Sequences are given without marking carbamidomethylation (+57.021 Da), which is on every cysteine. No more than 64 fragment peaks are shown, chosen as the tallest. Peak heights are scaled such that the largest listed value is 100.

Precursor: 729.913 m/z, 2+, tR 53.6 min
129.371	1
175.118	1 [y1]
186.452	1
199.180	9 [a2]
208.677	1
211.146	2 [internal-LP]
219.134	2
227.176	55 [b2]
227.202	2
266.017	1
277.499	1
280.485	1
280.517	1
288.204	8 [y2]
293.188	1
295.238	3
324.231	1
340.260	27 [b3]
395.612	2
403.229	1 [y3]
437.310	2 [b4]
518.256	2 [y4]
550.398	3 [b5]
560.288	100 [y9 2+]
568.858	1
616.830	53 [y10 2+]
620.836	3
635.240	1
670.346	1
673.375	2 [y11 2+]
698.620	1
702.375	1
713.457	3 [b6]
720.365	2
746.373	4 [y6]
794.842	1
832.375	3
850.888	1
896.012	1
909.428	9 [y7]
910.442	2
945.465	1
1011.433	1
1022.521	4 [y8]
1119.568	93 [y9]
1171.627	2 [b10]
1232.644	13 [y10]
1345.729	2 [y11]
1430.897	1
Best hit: ILLPLYEVDDLR (high)
Monoisotopic mass: 1457.8130 Da
Cleavages seen: 10 of 11
Measured neutral mass: 1457.811 Da
Order not fixed by the main ion series: E7-V8

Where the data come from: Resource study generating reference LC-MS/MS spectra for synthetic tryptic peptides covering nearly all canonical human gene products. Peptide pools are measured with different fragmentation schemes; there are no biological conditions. Sample details: run type: standard. Fragmented using HCD. Sample: chemically synthesised peptides.